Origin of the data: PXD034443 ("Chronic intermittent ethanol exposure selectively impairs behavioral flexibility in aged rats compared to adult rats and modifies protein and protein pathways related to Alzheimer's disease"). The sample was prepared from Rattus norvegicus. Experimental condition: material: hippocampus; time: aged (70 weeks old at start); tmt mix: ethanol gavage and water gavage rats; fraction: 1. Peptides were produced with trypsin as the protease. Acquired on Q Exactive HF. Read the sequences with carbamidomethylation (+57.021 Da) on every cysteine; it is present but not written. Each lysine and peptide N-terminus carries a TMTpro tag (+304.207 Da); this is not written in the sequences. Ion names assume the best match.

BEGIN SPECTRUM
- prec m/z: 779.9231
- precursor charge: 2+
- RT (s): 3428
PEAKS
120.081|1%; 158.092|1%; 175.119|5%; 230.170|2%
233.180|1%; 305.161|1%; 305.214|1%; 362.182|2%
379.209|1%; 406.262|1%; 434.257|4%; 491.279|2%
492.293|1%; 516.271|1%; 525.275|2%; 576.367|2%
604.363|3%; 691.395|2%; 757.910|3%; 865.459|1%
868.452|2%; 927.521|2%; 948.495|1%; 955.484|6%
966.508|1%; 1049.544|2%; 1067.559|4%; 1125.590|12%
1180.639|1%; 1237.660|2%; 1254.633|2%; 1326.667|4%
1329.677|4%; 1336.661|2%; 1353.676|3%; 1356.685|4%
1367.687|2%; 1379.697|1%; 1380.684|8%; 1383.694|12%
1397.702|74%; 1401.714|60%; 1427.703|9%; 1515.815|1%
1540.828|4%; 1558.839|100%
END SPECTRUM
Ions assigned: 175.119 is y1 | 379.209 is y3 | 492.293 is y4 | 868.452 is y8 | 955.484 is y9 | 1125.590 is y11 | 434.257 is b1 | 491.279 is b2 | 604.363 is b3 | 691.395 is b4 | 865.459 is b6 | 966.508 is b7 | 1067.559 is b8 | 1180.639 is b9 | 1237.660 is b10 | 158.092 is y1-NH3 | 305.161 is y2-NH3 | 362.182 is y3-NH3 | 948.495 is b7-H2O | 1049.544 is b8-H2O | 406.262 is a1 | 576.367 is a3 | 1558.839 is precursor | 120.081 is imm(F) | 305.214 is tag ion
ID: EGISSSTTLGFR [99%]
PTMs: only the fixed ones | Formula: C61[13C]7H112N16[15N]2O23 | Theoretical neutral mass: 1557.8323 Da | Explained intensity: 44% | Cleavages seen: 10 of 11 | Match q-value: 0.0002 | Source protein: Inositol-trisphosphate 3-kinase A (Itpka, P17105) | Protein positions: 318-329